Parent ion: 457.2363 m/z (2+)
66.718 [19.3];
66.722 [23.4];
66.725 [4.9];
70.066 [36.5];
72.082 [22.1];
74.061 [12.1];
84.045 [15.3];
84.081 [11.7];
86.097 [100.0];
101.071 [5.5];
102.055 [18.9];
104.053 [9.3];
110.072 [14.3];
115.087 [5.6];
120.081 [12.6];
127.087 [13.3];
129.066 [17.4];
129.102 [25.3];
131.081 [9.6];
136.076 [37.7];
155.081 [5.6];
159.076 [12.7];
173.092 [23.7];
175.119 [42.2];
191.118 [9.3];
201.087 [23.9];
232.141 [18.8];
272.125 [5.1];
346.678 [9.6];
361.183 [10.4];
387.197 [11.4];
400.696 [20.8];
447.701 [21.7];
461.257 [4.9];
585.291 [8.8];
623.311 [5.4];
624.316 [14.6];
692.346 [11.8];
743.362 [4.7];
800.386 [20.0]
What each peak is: 175.119: y1, 585.291: y4, 743.362: y6, 800.386: y7, 400.696: y7++, 74.061: T immonium, 86.097: L/I immonium, 110.072: H immonium
ID: LGGTC[Carbamidomethyl]LHR - 0.98
Calculated mass: 912.4600 Da; Precursor mass error: -2.1 ppm; Share of listed intensity explained: 32%; Bonds covered: 4 of 7; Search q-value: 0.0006; Protein match: Dihydrolipoyl dehydrogenase (lpdA, Q1D4M9); Protein positions: 39-46; Precursor neutral mass: 912.458 Da; Residues whose order the peaks leave open: G3-T4, C5-H7

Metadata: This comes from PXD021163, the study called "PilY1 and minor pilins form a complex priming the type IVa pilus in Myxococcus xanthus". Organism(s): Myxococcus xanthus DK 1622. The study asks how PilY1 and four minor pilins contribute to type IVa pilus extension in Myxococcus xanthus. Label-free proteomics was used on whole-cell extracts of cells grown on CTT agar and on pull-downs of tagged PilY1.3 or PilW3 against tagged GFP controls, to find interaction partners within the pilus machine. Conditions of this sample: strain: DK1622 derivative. Digested with trypsin. Spectrometer: Q Exactive.